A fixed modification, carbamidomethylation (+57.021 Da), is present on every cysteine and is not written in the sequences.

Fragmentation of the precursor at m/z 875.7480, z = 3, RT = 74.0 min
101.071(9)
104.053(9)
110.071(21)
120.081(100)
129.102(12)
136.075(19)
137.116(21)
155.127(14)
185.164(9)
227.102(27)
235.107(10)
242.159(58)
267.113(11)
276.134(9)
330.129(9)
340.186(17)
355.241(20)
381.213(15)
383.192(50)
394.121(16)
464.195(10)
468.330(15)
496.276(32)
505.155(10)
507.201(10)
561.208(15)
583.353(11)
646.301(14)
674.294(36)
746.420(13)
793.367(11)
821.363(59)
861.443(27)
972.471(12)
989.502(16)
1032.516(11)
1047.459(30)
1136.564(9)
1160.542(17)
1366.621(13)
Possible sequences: {"MYEHLFPELVDDFQDYDLISK[Label:13C(6)15N(2)]": 0.99}
Mods: a heavy SILAC label on K21
Chemical formula: C115[13C]6H173N23[15N]2O38S
Matched intensity: 80%
Bond coverage: 15 of 20
Species: Homo sapiens
Measured neutral mass: 2624.222 Da
Residues whose order the peaks leave open: M1-H4, P7-E8
Peak assignments:
120.08  imm. F
821.36  b(6)
242.16  y(2)
674.29  b(5)
1047.46  b(8)
227.10  internal PE
861.44  y(7)
137.12  y(1)-H2O
110.07  imm. H
355.24  y(3)
136.08  imm. Y
1160.54  b(9)
340.19  internal PEL
394.12  internal DYD
989.50  y(8)
561.21  b(4)
468.33  y(4)
155.13  y(1)
646.30  a(5)
1366.62  y(11)
746.42  y(6)
972.47  y(8)-NH3
793.37  a(6)
583.35  y(5)
267.11  a(2)
330.13  internal VDD
276.13  internal FQ
101.07  imm. Q
104.05  imm. M
1136.56  y(9)

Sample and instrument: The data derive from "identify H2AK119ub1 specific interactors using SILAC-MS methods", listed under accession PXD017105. The analysed material came from Homo sapiens. Sample details: strain: HEK293T; material: nuclear extract pull-down; extract: mononucleosome pull-down, in-gel digest; bait: H2AK119ub1 mononucleosome and unmodified H2A mononucleosome mixed. Enzyme: trypsin. Fragmentation: HCD; instrument: Q Exactive.